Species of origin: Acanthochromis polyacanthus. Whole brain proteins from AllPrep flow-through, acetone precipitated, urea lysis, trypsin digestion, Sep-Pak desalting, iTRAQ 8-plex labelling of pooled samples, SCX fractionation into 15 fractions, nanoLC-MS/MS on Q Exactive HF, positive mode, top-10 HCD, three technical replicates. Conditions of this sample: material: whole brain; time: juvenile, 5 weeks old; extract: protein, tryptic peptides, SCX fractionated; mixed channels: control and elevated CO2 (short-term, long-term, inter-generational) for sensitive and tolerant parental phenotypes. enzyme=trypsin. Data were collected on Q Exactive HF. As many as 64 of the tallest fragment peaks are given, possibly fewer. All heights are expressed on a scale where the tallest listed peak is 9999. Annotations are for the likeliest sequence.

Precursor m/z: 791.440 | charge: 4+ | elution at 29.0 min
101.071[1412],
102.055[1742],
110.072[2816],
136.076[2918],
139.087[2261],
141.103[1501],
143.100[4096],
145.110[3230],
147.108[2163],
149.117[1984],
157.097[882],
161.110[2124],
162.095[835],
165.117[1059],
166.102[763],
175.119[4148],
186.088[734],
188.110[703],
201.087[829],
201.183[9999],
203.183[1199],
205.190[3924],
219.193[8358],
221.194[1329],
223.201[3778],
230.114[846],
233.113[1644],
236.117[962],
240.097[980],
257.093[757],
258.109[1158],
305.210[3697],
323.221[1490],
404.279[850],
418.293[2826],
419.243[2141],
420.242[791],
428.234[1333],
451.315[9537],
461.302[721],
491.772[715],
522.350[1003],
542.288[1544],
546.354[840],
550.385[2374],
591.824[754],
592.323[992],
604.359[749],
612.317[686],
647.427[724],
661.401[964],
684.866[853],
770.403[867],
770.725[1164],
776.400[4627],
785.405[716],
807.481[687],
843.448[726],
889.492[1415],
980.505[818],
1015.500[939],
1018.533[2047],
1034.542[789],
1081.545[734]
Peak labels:
  101.071 imm Q
  102.055 imm E
  136.076 imm Y
  305.210 tag ion
  418.293 b1
  451.315 y1
  546.354 b2
  550.385 y2
  776.400 b4
  807.481 y4
  889.492 b5
  1018.533 b6
Putative peptide: [+304.2054]-LQDDLETQELK[+304.2054]EAYAEQVK[+304.2054]
ID confidence: high, 90%
Formula: C118[13C]21H228N33[15N]3O46; Calculated mass: 3161.7224 Da; Intensity explained: 28%; Protein match: BCL2-associated athanogene 6 (A0A3Q1G8X0); Location: 1171-1189; Taxon: Acanthochromis polyacanthus; Measured neutral mass: 3161.731 Da; Order taken from the database: T7-A15, E16-Q17